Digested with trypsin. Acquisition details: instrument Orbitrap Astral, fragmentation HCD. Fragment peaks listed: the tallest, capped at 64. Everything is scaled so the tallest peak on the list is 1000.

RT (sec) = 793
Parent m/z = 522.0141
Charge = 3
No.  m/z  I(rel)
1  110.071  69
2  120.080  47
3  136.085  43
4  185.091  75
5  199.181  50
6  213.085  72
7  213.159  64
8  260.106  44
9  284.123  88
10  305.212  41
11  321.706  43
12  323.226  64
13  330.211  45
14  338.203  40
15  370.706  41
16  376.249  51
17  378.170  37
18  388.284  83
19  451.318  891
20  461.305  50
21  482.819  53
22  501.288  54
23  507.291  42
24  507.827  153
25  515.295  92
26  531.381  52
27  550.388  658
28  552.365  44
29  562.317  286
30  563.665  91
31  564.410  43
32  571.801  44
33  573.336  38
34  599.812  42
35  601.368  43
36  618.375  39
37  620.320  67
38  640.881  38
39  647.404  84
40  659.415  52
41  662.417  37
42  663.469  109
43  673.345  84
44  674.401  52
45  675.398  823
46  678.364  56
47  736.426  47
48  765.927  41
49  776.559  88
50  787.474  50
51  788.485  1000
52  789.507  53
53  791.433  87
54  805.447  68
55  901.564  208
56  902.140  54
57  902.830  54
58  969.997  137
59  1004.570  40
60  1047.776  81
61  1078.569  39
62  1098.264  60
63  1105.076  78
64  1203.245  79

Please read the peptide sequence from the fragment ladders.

Taking the precursor at m/z 522.0141 with its charge of 3+, we get a neutral mass of 1563.020 Da.

Here is the y series, read from the C-terminus and starting from water plus a proton (19.018):
y1 451.318: +432.300 = K(+304.21)
y2 550.388: +99.070 = V
y3 663.469: +113.081 = L/I
y4 776.559: +113.090 = L/I
Between the last y ion and the whole peptide (MH+): 787.47 = a stretch of undetermined residues

b-ion series, N-terminus onward, starting at 1.007 (a proton):
b1 376.249: +375.242 = A with the terminal +304.21
b ion 562.317: +186.068 = maybe W, or A + D, or E + G; order not shown
b ion 675.398: +113.081 = L/I
b ion 788.485: +113.087 = L/I
b ion 901.564: +113.079 = L/I
Gap between the last b ion and the whole peptide (MH+, less water): 644.45 = a stretch of undetermined residues

These singly charged ions give only part of the sequence: (+304.21)-A[186.068]LLLLVK(+304.21). L stands for leucine or isoleucine, which have the same mass.

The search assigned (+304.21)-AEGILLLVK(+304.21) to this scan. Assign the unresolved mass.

Gap 186.068 -> EG (186.064)
Whole peptide: calculated 1563.026 Da, measured 1563.020.

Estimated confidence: 99%
Peak annotations: {"213.16": "LV internal", "305.21": "tag ion", "376.25": "b_1", "451.32": "y_1", "550.39": "y_2", "562.32": "b_3", "647.40": "a_4", "663.47": "y_3", "675.40": "b_4", "776.56": "y_4", "788.49": "b_5", "901.56": "b_6"}